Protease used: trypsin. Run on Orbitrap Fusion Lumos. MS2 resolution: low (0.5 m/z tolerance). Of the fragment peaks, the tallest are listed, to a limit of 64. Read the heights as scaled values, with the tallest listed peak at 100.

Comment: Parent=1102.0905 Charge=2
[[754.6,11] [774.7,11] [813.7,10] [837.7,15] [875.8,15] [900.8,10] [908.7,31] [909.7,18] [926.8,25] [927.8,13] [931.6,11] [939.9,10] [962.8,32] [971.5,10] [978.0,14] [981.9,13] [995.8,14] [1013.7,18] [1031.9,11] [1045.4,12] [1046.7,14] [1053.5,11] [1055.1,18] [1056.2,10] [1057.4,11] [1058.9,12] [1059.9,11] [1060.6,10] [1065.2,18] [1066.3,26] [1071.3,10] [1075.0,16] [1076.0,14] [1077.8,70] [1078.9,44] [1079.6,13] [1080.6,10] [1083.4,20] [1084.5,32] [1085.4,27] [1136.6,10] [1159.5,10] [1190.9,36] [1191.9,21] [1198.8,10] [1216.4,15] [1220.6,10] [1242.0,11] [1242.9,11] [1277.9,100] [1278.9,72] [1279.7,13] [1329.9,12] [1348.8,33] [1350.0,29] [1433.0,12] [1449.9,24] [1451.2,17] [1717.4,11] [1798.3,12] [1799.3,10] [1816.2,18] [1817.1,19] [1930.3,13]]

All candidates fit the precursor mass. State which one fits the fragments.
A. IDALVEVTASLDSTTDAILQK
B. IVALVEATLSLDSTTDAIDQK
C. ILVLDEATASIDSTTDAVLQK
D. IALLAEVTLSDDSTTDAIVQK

Option C. b and y ions matched: 2 for A, 4 for B, 15 for C and 7 for D.

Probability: 0.99
Peak labels:
m/z 774.7: y7
m/z 875.8: y8
m/z 962.8: y9
m/z 1077.8: y10
m/z 1190.9: y11
m/z 1277.9: y12
m/z 1348.8: y13
m/z 1449.9: y14
m/z 939.9: y18++
m/z 754.6: b7
m/z 926.8: b9
m/z 1013.7: b10
m/z 1242.0: b12
m/z 1816.2: b18
m/z 837.7: b8-H2O
m/z 908.7: b9-H2O
m/z 995.8: b10-H2O
m/z 909.7: b9-H2O 13C
m/z 927.8: b9 13C
m/z 1078.9: y10 13C
m/z 1191.9: y11 13C
m/z 1242.9: b12 13C
m/z 1278.9: y12 13C
m/z 1350.0: y13 13C
m/z 1817.1: b18 13C